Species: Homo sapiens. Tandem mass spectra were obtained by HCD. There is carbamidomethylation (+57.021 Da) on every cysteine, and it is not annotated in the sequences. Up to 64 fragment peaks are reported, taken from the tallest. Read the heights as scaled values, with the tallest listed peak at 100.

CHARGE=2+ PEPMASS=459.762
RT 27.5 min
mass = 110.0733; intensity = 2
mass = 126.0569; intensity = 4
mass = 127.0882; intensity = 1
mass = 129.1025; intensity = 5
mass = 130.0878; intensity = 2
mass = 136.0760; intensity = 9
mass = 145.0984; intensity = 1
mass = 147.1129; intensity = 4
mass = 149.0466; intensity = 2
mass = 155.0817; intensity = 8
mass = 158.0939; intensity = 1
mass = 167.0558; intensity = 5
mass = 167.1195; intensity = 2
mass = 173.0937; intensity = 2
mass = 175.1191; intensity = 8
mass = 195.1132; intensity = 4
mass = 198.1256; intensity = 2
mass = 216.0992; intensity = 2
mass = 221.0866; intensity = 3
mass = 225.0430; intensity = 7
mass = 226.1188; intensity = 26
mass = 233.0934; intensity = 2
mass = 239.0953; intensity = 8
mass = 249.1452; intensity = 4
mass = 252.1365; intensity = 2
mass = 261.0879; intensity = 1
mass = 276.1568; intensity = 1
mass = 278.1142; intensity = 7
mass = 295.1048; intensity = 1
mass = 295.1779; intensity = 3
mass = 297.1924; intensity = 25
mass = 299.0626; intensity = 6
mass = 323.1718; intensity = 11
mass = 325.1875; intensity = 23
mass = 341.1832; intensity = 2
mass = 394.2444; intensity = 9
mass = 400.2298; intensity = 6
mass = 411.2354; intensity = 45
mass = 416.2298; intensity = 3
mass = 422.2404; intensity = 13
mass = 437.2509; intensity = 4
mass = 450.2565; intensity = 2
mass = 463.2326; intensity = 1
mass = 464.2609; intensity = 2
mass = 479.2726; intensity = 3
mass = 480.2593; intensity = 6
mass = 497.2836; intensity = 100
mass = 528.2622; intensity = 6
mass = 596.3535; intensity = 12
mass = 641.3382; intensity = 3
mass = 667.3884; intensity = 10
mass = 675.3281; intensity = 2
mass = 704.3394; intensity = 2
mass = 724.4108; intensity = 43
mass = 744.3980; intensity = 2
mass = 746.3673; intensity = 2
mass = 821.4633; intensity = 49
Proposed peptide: PPGAVPPGAR
Confidence: confident, 99%
Other possibilities: none close
Modified residues: none
Source protein: Proteasome inhibitor PI31 subunit (PSMF1, Q92530)
Location: 233-242
Measured neutral mass: 917.509 Da
Order taken from the database: P7-A9
Peak assignments: y1 = 175.12, y4 = 400.23, y5 = 497.28, y5^2 = 249.15, y6 = 596.35, y7 = 667.39, y8 = 724.41, y9 = 821.46, y9^2 = 411.24, b2 = 195.11, b3 = 252.14, b4 = 323.17, b5 = 422.24, b9 = 744.40, y1-NH3 = 158.09, y5-NH3 = 480.26, a2 = 167.12, a4 = 295.18, a5 = 394.24, PG-CO internal = 127.09, PG internal = 155.08, PGA internal = 226.12, PGAV internal = 325.19